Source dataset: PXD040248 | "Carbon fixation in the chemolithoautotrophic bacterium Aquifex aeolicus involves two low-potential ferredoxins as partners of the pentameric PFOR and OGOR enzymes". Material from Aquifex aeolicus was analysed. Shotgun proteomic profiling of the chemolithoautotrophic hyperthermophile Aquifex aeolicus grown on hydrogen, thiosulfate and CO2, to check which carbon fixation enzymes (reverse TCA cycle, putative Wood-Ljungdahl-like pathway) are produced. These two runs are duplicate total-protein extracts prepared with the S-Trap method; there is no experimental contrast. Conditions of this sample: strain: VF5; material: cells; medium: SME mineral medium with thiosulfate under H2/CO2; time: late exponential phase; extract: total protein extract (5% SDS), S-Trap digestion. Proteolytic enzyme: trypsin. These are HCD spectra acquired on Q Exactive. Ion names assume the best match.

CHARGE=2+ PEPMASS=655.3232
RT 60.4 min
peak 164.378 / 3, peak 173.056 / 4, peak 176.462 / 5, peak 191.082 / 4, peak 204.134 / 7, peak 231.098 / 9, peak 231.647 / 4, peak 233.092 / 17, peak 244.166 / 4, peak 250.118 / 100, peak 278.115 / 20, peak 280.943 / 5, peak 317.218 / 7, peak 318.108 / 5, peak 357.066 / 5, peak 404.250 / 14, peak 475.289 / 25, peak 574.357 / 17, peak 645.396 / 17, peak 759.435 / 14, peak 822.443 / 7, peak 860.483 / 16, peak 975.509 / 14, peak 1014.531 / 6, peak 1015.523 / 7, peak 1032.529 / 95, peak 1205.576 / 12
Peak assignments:
173.06	int. GD
250.12	a2
278.12	b2
317.22	y3
318.11	b3-NH3
404.25	y4
475.29	y5
574.36	y6
645.40	y7
759.44	y8
860.48	y9
975.51	y10
1014.53	y11-H2O
1032.53	y11
Plausible peptides: {"NYGDTNAVASGLK": "99%"}
Molecular formula: C55H88N16O21
Calculated monoisotopic mass: 1308.6310 Da
Error: +0.7 ppm
Intensity explained: 80%
Bond coverage: 9 of 12
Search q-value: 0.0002
Protein match: Ferredoxin oxidoreductase beta subunit (forB2, O67230)
Position in protein: 97-109
Species: Aquifex aeolicus
Stretches of unproven order: N1-Y2, G11-K13